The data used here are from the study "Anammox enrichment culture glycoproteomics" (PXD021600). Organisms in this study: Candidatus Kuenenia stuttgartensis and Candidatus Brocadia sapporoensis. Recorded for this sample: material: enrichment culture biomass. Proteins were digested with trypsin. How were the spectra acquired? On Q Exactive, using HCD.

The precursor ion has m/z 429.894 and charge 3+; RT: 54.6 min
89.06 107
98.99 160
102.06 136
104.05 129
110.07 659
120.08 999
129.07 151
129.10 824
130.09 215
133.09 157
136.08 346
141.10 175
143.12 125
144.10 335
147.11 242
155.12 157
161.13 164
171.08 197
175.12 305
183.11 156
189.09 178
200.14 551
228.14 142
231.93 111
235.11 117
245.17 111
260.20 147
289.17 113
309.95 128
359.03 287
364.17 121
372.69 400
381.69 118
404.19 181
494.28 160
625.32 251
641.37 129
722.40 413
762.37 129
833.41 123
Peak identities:
494.28 → y4
625.32 → y5
762.37 → y6
381.69 → y6^2+
833.41 → y7
228.14 → b2
200.14 → a2
104.05 → imm M
110.07 → imm H
120.08 → imm F
Peptide: NINIAHMTFGR(+14.02)
Reliability: long shot
Neutral mass: 1286.660 Da